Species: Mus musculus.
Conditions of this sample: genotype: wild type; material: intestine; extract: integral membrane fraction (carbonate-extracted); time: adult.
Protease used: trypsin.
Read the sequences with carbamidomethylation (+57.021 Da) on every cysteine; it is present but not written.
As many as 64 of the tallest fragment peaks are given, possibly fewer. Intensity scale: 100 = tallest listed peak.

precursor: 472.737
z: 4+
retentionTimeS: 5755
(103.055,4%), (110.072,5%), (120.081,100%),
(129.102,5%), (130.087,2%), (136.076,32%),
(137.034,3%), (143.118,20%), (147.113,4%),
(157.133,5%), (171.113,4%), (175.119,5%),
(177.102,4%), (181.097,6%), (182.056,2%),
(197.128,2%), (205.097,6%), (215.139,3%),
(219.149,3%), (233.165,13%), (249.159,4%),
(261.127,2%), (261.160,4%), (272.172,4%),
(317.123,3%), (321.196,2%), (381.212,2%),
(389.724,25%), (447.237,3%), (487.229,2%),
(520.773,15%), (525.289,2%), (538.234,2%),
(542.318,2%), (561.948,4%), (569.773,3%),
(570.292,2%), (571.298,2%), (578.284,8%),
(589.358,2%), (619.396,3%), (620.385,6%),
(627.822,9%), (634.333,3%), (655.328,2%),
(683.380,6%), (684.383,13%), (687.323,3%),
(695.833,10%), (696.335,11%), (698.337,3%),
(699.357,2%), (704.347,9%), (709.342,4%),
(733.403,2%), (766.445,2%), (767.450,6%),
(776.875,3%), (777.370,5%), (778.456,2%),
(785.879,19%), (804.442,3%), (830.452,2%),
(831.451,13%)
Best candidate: FGLYH(+15.99)VDFDHVNRPR
Match probability: 0.90
Mods: oxidation on H5 | Elemental formula: C86H122N26O23 | Share of listed intensity explained: 69% | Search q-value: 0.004 | Protein: Lactase/phlorizin hydrolase (Lct, F8VPT3) | Residues: 1336-1350 | Organism: Mus musculus | Precursor neutral mass: 1886.919 Da | Residues whose order the peaks leave open: F1-G2, N12-R13
Ions assigned:
  175.12 y1
  272.17 y2
  542.32 y4
  321.20 y5++
  389.72 y6++
  447.24 y7++
  520.77 y8++
  578.28 y9++
  627.82 y10++
  704.35 y11++
  785.88 y12++
  561.95 y13+++
  205.10 b2
  525.29 y4-NH3
  381.21 y6-NH3++
  569.77 y9-NH3++
  695.83 y11-NH3++
  776.88 y12-H2O++
  777.37 y12-NH3++
  177.10 a2
  143.12 int(GL-CO)
  171.11 int(GL)
  317.12 int(YH(+15.99))
  487.23 int(GLYH(+15.99))
  110.07 immonium H
  120.08 immonium F
  136.08 immonium Y
  696.34 y11-NH3++ M+1